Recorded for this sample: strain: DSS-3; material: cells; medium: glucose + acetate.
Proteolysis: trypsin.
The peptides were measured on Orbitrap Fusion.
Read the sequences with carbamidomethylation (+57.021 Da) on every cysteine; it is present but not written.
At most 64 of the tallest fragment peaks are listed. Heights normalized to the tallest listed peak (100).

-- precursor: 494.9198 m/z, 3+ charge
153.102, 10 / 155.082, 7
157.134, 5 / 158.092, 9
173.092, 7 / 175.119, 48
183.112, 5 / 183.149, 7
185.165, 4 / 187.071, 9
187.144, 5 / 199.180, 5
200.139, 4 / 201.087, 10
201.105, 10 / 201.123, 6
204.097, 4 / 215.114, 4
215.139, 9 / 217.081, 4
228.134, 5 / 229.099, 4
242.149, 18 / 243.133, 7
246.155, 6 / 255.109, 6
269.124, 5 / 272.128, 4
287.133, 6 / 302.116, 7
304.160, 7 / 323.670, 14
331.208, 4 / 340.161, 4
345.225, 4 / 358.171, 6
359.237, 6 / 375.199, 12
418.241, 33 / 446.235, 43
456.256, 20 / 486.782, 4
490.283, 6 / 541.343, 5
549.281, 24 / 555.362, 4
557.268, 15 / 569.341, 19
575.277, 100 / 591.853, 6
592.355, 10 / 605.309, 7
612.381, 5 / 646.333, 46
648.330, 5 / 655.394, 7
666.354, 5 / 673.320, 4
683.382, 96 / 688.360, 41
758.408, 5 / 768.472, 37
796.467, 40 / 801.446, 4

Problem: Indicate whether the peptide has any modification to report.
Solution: No modifications to list.

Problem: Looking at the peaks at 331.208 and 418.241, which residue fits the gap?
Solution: Taking the difference yields 87.033, in agreement with serine (S), residue mass 87.032.

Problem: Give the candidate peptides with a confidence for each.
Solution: {"LQLSMTYPMSVGR": 0.99}

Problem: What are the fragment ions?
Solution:
175.119  y(1)
331.208  y(3)
418.241  y(4)
549.281  y(5)
646.333  y(6)
323.670  y(6)++
242.149  b(2)
158.092  y(1)-NH3
215.114  y(2)-NH3
Likely also present: DRLALNIIEAAER (3+, m/z 495.28): y(2) 304.160, y(3) 375.199, y(4) 446.235, b(4) 456.256, b(5) 569.341, y(5) 575.277, b(6) 683.382, y(6) 688.360, b(7) 796.467, y(7) 801.446